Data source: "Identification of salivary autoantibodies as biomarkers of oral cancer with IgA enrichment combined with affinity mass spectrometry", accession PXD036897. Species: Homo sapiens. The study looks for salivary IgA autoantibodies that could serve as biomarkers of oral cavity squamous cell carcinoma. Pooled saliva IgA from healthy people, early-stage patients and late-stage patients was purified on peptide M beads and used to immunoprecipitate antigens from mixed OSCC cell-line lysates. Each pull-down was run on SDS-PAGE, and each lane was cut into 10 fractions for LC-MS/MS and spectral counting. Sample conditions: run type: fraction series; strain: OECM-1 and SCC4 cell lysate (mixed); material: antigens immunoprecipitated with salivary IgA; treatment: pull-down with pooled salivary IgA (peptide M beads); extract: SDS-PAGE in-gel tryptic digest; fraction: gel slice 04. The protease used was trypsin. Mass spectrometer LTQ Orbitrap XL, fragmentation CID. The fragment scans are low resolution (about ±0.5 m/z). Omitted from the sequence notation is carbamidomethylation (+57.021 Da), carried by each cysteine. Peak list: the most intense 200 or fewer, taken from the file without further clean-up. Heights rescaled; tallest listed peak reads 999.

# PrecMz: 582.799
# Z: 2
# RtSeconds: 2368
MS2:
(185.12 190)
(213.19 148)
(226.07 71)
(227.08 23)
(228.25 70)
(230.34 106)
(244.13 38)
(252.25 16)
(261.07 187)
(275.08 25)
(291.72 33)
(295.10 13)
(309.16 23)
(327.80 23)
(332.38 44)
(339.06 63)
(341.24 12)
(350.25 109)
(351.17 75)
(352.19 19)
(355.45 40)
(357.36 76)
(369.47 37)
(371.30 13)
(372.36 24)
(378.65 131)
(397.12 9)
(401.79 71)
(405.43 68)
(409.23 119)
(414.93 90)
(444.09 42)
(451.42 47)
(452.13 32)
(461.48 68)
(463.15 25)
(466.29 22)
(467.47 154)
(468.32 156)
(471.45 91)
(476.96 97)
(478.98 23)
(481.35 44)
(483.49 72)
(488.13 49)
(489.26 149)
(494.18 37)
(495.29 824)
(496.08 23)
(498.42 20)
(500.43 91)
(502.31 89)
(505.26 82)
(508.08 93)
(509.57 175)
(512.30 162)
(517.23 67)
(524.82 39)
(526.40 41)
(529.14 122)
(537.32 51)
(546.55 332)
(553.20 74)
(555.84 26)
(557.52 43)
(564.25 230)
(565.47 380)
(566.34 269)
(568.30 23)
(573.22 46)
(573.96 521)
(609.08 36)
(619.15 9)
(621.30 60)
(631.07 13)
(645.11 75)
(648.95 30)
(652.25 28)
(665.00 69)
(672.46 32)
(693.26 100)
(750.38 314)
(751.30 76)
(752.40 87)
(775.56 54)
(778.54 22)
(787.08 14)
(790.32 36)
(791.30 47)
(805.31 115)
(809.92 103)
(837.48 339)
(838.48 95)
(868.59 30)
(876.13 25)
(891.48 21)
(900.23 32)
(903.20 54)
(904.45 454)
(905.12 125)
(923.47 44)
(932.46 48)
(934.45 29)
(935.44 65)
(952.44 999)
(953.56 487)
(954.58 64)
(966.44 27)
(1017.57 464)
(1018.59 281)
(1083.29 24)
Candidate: VLDSGFREIE, probability 99%
Elemental formula: C51H81N13O18; Bond coverage: 7 of 9; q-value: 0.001; Protein match: Polymeric immunoglobulin receptor (PIGR, P01833); Protein positions: 586-595; Observed mass: 1163.583 Da; Cleavage: one end was not made by the enzyme; Stretches of unproven order: V1-L2, F6-R7
Marked peaks: 952.44 [y8], 573.96 [parent-H2O^2+], 953.56 [y8 iso1], 1017.57 [b9], 904.45 [b8], 837.48 [y7], 750.38 [y6], 1018.59 [b9 iso1], 185.12 [a2], 261.07 [y2], 213.19 [b2], 693.26 [y5], 476.96 [y8^2+], 838.48 [y7 iso1], 751.30 [y6 iso1], 935.44 [y8-NH3], 775.56 [b7], 934.45 [y8-H2O]